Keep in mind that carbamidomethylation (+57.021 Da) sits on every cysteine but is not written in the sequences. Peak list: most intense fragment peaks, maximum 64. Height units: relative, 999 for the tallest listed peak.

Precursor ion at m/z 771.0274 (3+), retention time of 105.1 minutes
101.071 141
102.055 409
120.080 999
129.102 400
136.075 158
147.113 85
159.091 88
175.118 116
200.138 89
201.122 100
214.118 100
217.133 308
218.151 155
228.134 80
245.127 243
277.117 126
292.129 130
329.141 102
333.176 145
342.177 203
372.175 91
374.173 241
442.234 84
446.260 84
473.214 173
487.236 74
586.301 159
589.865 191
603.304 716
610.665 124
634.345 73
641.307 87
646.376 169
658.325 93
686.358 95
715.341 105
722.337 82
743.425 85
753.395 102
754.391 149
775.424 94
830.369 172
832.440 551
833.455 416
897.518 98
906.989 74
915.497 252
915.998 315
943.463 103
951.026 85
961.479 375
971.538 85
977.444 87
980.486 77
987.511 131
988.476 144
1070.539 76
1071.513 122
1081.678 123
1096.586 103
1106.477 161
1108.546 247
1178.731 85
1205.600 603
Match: VNQMIEDFEPFEGESLLDAK
How sure: 99%
Calculated mass: 2310.0726 Da
Bonds covered: 17 of 19
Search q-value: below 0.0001
Neutral mass: 2310.060 Da
Marked peaks: F immonium = 120.08, y11^2 = 603.30, y11 = 1205.60, y8 = 832.44, E immonium = 102.06, y1-18 = 129.10, y9 = 961.48, internal-PF-28 = 217.13, y10 = 1108.55, internal-PF = 245.13, internal-MIE = 374.17, b3 = 342.18, b4 = 473.21, b7 = 830.37, y6 = 646.38, b9 = 1106.48, b5 = 586.30, y2 = 218.15, y3 = 333.18, Q immonium = 101.07, internal-FE = 277.12, b6 = 715.34, y9-18 = 943.46, b2 = 214.12, y2-17 = 201.12, y7 = 775.42, y2-18 = 200.14, b8 = 977.44, y1 = 147.11, y4 = 446.26, internal-NQMI = 487.24

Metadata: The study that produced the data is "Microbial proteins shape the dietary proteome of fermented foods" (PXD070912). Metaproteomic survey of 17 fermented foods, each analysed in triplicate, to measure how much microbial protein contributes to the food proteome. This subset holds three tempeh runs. Experimental condition: material: tempeh; extract: SDS lysate, S-Trap tryptic peptides. Proteins were digested with trypsin. The peptide ions were fragmented by HCD; the mass spectrometer was Orbitrap Exploris 480.